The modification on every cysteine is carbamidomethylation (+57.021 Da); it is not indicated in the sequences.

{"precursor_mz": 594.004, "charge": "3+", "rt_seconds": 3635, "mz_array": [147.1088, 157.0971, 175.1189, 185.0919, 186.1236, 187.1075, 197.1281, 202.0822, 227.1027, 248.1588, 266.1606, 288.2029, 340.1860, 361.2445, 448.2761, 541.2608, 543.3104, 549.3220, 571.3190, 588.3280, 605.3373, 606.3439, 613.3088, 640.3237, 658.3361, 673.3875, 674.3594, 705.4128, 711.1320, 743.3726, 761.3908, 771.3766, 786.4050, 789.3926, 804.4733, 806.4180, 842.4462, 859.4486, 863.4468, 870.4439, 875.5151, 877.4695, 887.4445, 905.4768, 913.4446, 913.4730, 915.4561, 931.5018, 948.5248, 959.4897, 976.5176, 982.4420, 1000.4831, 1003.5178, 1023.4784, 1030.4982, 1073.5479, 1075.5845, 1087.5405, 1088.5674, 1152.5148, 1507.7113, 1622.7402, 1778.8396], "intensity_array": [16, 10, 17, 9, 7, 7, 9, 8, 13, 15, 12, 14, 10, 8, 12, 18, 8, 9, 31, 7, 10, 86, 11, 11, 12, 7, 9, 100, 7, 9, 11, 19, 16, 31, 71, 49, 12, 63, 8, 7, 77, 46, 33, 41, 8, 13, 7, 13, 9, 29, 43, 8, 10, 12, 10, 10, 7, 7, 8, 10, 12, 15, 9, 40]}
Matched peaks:
248.1588: y2 +TK
361.2445: y3 +L
448.2761: y4 +S
549.3220: y5 +T
606.3439: y6 +G
705.4128: y7 +V
804.4733: y8 +V
875.5151: y9 +A
588.3280: y12++ +SNV
266.1606: b2 +HK
605.3373: b5 +PEL
806.4180: b7 +SN
905.4768: b8 +V
976.5176: b9 +A
1075.5845: b10 +V
674.3594: b6-H2O
789.3926: b7-NH3
959.4897: b9-NH3
948.5248: a9
157.0971: int VG
202.0822: int SN
227.1027: int PE
340.1860: int PEL
541.2608: int PELSN
640.3237: int PELSNV
Ranking:
1) HKPELSNVAVVGTSLTK - almost certain
Mods: none
Chemical formula: C78H134N22O25
Monoisotopic mass: 1778.9890 Da
Explained intensity: 55%
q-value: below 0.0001
Source protein: MYCBP-associated protein (g.16695, A0A1B6H4M9)
Precursor neutral mass: 1778.990 Da
Order taken from the database: H1-K2, P3-L5, S6-N7, T16-K17

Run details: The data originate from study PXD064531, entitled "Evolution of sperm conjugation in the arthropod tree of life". The digest was prepared with trypsin. Acquisition was done on Orbitrap Fusion Lumos.